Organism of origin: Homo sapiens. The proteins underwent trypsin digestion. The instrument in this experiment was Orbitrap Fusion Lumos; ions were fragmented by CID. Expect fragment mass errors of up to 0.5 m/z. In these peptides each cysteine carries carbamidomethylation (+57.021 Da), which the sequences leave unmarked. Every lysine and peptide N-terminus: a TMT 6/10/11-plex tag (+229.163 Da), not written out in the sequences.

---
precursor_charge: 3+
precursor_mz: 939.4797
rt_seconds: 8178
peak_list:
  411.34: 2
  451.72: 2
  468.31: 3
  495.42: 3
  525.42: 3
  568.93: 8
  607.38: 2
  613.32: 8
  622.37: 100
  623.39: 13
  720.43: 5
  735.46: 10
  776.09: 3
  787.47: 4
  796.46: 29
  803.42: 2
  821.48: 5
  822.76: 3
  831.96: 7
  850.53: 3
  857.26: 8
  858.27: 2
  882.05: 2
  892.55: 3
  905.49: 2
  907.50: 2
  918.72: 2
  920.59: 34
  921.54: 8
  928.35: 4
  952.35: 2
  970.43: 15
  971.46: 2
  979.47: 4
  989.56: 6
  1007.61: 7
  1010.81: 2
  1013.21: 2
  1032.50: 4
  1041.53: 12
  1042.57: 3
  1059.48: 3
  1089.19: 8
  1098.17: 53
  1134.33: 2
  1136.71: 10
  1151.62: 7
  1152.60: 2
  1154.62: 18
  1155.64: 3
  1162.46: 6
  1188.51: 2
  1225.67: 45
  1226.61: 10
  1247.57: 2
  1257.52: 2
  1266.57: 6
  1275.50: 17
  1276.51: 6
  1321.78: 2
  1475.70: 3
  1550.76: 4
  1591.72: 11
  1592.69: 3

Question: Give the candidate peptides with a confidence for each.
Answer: YVDLTVSFAPDIDGDEDLPGPPVR
P(correct): 0.99
Alternatives: none close

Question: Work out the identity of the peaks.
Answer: 622.37 y6; 1098.17 b18^2; 1225.67 b9; 920.59 b6; 796.46 y15^2; 1154.62 b8; 623.39 y6 13C; 1041.53 b17^2; 1591.72 y15; 1226.61 b9 13C; 735.46 y7; 1136.71 b8-H2O; 921.54 b6 13C; 831.96 y16^2; 1151.62 y11; 1007.61 b7; 1266.57 y12; 720.43 b4; 821.48 b5; 1550.76 b12; 1032.50 b17-H2O^2; 979.47 y9; 850.53 y8; 776.09 b12^2; 1155.64 b8 13C; 1592.69 y15 13C; 468.31 y4; 892.55 a6; 525.42 y5; 607.38 b3; 905.49 y17^2; 1321.78 b23^2; 803.42 b5-H2O; 1152.60 y11 13C

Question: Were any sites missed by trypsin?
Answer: Zero missed sites.

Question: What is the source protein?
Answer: Ubiquitin-like modifier-activating enzyme 6 (UBA6, A0AVT1), residues 1021 to 1044.